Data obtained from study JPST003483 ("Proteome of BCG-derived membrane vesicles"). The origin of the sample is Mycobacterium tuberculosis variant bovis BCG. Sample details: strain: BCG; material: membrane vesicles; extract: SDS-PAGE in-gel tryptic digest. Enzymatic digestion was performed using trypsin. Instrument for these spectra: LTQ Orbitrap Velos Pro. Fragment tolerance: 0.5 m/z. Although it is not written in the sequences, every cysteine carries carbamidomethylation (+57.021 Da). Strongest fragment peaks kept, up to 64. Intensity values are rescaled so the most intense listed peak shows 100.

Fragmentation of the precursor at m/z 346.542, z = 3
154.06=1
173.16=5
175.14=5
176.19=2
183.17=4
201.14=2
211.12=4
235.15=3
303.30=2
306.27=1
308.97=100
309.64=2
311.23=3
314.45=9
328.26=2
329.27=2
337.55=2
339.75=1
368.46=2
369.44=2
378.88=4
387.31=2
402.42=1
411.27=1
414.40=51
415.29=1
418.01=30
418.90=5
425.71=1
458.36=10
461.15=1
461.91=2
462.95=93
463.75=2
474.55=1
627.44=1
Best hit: LPAEGPAVKR, 99%
PTMs: none
Monoisotopic mass: 1036.6029 Da
Matched intensity: 75%
Backbone bonds with an ion: 5 of 9
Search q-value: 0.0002
Protein: DNA-binding protein HupB (hupB, P9WMK7)
Species: Mycobacterium tuberculosis
Neutral mass: 1036.604 Da
Order not shown by the fragments: G5-K9
Annotation:
y1 175.14
a2 183.17
b2 211.12
y9+++ 308.97
b7-H2O++ 309.64
y6++ 314.45
y7++ 378.88
y8++ 414.40
y9++ 462.95